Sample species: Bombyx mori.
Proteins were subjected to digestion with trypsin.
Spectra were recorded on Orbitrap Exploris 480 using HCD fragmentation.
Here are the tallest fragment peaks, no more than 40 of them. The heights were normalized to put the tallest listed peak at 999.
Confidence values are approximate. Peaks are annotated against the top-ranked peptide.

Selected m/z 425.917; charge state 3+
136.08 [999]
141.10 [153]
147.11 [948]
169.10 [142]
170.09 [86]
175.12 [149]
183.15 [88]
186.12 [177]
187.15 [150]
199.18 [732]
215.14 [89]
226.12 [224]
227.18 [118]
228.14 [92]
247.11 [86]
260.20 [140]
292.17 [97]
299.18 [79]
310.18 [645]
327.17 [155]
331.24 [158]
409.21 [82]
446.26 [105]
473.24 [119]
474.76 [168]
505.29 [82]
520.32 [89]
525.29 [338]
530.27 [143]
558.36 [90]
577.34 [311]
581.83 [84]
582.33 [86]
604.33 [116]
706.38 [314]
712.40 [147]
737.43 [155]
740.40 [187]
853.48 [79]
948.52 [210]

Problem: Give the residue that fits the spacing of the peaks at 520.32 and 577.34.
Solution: The gap comes to 57.02. The residue that fits is glycine (G), residue mass 57.02.

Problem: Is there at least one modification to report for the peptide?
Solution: Yes. To be listed: carbamidomethylation on K5.

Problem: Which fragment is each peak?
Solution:
ion	m/z
imm. Y	136.08
y1	147.11
internal LT-CO	187.15
a2	199.18
internal LT	215.14
b2	227.18
y2-H2O	292.17
y2	310.18
y7^2	446.26
internal TGK[Carbamidomethyl]E	473.24
y8^2	474.76
y4	520.32
y9^2	525.29
y5	577.34
y10^2	581.83
y10^2 M+1	582.33
y6	706.38
b8	853.48
y8	948.52

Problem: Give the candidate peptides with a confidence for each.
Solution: ILTGK[Carbamidomethyl]EGPIYK, 0.90

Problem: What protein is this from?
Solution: Vitellogenin (VG, Q27309), residues 259 to 269 (not unique: other genes encoding it, 1).